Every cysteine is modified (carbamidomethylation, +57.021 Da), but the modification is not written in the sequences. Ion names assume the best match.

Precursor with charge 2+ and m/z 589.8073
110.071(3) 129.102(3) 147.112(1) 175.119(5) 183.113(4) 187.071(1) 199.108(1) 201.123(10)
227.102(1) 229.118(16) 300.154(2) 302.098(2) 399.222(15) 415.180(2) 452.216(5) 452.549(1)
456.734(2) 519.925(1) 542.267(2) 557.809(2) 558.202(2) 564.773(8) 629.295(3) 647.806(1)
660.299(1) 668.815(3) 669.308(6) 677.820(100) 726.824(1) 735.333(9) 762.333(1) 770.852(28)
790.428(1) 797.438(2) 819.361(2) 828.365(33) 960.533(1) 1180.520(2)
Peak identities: 147.112 is y1, 790.428 is y7, 960.533 is y9, 129.102 is y1-H2O, 557.809 is precursor-CH4SO 2+
Call: AM[+15.9949]GITKEDIGK, high
Mods: oxidation on M2
Formula: C49H87N13O18S
Calculated mass: 1177.6013 Da
Bond coverage: 3 of 10
Residues the ladder does not order: A1-M2, G3-I4, T5-G10
Likely interfering peptide: IDADPESEDVRHTER/3 at m/z 590.27, with 175.119 is y1, 229.118 is b2, 300.154 is b3, 415.180 is b4, 542.267 is y4, 797.438 is y6

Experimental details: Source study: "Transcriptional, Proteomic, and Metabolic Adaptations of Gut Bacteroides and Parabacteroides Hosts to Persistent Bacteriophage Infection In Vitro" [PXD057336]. The protease here was trypsin. Peptides were fragmented with HCD and the spectra were recorded on Orbitrap Exploris 480.